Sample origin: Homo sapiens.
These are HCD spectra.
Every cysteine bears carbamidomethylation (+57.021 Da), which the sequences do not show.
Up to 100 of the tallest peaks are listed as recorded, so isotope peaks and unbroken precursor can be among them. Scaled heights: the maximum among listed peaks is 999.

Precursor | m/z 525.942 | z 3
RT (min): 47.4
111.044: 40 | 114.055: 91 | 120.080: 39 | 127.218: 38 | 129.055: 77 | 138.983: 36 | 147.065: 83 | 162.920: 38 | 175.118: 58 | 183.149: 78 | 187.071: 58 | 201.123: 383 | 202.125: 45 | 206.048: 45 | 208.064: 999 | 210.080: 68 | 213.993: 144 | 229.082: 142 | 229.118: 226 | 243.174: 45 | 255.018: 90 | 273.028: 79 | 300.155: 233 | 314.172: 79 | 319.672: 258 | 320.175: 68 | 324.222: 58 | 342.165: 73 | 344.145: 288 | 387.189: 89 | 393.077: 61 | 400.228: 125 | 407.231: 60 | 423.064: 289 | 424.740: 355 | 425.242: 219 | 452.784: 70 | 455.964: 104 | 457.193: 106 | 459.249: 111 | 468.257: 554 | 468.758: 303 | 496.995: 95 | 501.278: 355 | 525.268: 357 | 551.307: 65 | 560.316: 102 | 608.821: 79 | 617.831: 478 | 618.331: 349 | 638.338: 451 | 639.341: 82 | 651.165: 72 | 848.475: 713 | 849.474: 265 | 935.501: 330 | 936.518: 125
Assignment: [+42.0106]-ADLDALSPIHTPQR, confident
Modifications: acetylation on the N-terminus
Elemental formula: C68H110N20O23
Calculated monoisotopic mass: 1574.8053 Da
Share of listed intensity explained: 69%
Cleavages seen: 10 of 13
Ion assignments: 175.118 y1; 400.228 y3; 501.278 y4; 638.338 y5; 319.672 y5^2; 848.475 y7; 424.740 y7^2; 935.501 y8; 468.257 y8^2; 560.316 y10^2; 617.831 y11^2; 114.055 b1; 229.082 b2; 342.165 b3; 457.193 b4; 459.249 y8-18^2; 551.307 y10-18^2; 608.821 y11-18^2; 314.172 a3; 187.071 DA internal; 201.123 LS internal; 229.118 DL internal; 300.155 LDA internal; 344.145 DLD internal; 387.189 DALS internal; 202.125 LS internal 13C; 320.175 y5^2 13C; 425.242 y7^2 13C; 468.758 y8^2 13C; 618.331 y11^2 13C; 639.341 y5 13C; 849.474 y7 13C